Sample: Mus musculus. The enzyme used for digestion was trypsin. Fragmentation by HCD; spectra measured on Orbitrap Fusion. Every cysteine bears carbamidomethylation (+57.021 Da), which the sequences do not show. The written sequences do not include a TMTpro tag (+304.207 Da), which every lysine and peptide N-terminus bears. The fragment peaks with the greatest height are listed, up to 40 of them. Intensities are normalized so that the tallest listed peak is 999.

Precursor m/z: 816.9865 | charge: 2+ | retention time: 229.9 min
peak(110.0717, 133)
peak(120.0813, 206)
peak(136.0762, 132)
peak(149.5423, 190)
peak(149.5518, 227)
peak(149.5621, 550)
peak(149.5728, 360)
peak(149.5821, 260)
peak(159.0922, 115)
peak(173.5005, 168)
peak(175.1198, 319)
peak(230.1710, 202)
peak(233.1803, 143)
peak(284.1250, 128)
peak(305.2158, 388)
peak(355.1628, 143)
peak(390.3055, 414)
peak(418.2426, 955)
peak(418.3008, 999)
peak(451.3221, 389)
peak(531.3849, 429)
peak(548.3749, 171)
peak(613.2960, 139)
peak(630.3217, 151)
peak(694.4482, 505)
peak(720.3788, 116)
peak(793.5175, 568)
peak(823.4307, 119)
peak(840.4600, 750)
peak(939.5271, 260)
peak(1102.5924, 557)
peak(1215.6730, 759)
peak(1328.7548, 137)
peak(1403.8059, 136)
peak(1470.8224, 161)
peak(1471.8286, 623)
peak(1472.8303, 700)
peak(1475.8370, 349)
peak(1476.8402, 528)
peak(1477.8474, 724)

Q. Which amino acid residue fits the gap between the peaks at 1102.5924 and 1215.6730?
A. The difference is 113.0806, which corresponds to leucine or isoleucine (L/I), residue mass 113.0841.

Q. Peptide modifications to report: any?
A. No, none.

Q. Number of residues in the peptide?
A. Its length is 12 residues.

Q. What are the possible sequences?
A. IIYVPLPDAATR
How sure: secure

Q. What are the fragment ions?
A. 418.3008 is b1, 418.2426 is y4, 1215.6730 is y11, 840.4600 is y8, 793.5175 is b4, 1102.5924 is y10, 694.4482 is b3, 531.3849 is b2, 390.3055 is a1, 305.2158 is whole tag, 175.1198 is y1, 939.5271 is y9, 630.3217 is y6, 355.1628 is internal-PDAA, 613.2960 is y6-NH3, 136.0762 is Imm-Y, 284.1250 is internal-PDA, 823.4307 is y8-NH3